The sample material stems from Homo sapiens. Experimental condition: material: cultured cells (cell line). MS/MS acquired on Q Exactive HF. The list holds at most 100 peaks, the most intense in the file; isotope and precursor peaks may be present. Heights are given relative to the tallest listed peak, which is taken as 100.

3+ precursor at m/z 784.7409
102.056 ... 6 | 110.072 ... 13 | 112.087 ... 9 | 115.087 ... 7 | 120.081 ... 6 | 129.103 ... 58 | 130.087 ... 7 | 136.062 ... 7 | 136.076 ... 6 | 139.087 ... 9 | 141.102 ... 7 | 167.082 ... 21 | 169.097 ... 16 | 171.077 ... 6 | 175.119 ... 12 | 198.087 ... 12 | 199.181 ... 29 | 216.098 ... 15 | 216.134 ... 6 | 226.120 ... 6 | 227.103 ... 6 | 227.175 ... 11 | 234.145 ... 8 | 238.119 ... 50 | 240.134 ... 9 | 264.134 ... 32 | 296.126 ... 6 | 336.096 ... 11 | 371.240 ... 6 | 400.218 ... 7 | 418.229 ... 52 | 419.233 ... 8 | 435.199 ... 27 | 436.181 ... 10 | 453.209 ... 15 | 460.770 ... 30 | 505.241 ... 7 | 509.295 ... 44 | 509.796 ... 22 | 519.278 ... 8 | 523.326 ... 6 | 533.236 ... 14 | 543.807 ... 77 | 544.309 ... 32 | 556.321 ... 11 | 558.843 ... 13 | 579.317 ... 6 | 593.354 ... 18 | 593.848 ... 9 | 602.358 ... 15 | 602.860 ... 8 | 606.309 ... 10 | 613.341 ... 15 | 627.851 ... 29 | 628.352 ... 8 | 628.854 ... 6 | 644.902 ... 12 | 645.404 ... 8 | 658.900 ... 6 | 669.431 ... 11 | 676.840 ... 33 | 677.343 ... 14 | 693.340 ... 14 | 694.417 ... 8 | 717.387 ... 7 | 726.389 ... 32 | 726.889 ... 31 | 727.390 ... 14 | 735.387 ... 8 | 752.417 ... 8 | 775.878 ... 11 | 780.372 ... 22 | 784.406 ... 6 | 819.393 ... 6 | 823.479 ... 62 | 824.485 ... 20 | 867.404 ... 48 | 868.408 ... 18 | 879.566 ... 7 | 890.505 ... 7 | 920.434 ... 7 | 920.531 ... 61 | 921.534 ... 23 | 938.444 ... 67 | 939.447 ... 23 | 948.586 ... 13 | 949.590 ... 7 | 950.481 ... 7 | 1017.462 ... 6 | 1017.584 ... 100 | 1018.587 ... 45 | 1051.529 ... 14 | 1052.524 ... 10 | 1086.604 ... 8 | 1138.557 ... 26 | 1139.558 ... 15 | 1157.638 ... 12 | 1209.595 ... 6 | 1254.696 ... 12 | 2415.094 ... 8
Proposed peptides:
1. LLKKDAPIS(ph)PASIASSSSTPSSK - confident
Modified residues: phosphorylation on S9
Molecular formula: C98H171N26O38P
Precursor error: +1.0 ppm
Matched intensity: 33%
Backbone bonds with an ion: 14 of 22
Observed mass: 2351.201 Da
Marked peaks: 234.145 y2, 418.229 y4, 519.278 y5, 606.309 y6, 693.340 y7, 780.372 y8, 867.404 y9, 938.444 y10, 1051.529 y11, 1138.557 y12, 1209.595 y13, 227.175 b2, 669.431 b6, 879.566 b8, 129.103 y1-H2O, 130.087 y1-NH3, 216.134 y2-H2O, 400.218 y4-H2O, 920.434 y10-H2O, 950.481 y20-H3PO4++, 948.586 b9-H3PO4, 523.326 b10-H3PO4++, 558.843 b11-H3PO4++, 602.358 b12-H3PO4++, 658.900 b13-H3PO4++, 694.417 b14-H3PO4++, 199.181 a2, 336.096 int. S(ph)PA, 419.233 y4 iso1, 602.860 b12-H3PO4++ iso1, 868.408 y9 iso1, 939.447 y10 iso1, 949.590 b9-H3PO4 iso1, 1052.524 y11 iso1, 1139.558 y12 iso1